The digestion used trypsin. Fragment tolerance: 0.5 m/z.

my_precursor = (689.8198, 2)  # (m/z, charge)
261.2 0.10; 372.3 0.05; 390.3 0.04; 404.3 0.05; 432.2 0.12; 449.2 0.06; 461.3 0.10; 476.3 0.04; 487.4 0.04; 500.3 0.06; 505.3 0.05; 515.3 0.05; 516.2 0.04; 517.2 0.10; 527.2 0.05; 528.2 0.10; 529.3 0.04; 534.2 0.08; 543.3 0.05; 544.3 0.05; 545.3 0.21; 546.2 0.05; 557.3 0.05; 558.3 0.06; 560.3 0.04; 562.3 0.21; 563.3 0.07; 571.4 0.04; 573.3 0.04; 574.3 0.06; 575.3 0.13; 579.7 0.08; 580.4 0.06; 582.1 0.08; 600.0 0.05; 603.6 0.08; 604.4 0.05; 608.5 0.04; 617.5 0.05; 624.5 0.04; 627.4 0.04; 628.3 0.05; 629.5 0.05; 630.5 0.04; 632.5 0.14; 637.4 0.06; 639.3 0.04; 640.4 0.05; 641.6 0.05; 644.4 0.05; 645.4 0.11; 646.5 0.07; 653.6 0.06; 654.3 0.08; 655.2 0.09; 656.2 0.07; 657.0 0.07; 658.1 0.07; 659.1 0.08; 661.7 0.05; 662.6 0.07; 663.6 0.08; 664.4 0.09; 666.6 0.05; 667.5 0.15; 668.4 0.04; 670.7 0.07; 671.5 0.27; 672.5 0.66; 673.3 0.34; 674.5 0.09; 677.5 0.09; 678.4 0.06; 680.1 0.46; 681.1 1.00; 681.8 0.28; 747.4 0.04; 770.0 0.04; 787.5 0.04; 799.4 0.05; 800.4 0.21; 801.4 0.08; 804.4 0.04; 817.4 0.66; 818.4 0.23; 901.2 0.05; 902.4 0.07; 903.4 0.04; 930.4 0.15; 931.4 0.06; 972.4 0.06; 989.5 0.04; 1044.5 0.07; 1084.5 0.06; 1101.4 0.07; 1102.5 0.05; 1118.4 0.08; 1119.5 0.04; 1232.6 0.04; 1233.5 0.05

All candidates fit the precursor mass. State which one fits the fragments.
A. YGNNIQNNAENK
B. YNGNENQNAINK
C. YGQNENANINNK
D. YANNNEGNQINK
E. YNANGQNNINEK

Option A.

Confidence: confident, 99%
Explained peaks: {"y2": 261.2, "y3": 390.3, "b4-NH3": 432.2, "b4": 449.2, "y4": 461.3, "a5": 534.2, "b5-H2O": 544.3, "b5-NH3": 545.3, "b5-NH3 isotope": 546.2, "y5-H2O": 557.3, "y5-NH3": 558.3, "b5": 562.3, "b5 isotope": 563.3, "y5": 575.3, "p-H2O²⁺": 681.1, "y7-H2O": 799.4, "y7-NH3": 800.4, "y7-NH3 isotope": 801.4, "b7": 804.4, "y7": 817.4, "y7 isotope": 818.4, "y8": 930.4, "y8 isotope": 931.4, "b9-NH3": 972.4, "b9": 989.5, "y9": 1044.5, "b10-NH3": 1101.4, "b10-NH3 isotope": 1102.5, "b10": 1118.4, "b10 isotope": 1119.5, "b11": 1232.6}